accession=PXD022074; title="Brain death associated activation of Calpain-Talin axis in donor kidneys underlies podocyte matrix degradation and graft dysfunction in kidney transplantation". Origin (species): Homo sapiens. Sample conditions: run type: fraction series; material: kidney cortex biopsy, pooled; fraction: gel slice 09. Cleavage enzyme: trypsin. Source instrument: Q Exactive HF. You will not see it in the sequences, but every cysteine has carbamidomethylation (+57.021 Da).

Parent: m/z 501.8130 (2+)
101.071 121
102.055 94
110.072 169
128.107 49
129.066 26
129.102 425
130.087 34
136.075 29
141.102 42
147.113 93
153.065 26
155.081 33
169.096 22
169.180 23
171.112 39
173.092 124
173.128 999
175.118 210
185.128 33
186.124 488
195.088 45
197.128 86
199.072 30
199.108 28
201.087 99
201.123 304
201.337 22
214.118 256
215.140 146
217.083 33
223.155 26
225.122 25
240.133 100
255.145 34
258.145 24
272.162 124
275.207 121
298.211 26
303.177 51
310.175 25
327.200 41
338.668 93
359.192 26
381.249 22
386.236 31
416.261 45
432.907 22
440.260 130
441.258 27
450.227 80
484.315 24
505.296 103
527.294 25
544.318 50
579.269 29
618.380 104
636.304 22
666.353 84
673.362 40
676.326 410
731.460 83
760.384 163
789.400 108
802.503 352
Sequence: TVALLTEKK
Estimated probability: 99%
Chemical formula: C45H83N11O14
Calculated monoisotopic mass: 1001.6121 Da
Precursor error: -0.6 ppm
Intensity explained: 43%
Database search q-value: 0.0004
Protein: Mitochondrial inner membrane m-AAA protease component AFG3L2 (AFG3L2, Q9Y4W6)
Species: Homo sapiens
Precursor neutral mass: 1001.611 Da
Residues the ladder does not order: T1-V2, T6-E7
Peaks accounted for:
102.06	immonium E
129.10	y1-H2O
130.09	y1-NH3
147.11	y1
173.13	a2
201.12	b2
272.16	b3
275.21	y2
298.21	internal ALL
359.19	internal TEK
386.24	y3-H2O
505.30	y4
618.38	y5
731.46	y6
802.50	y7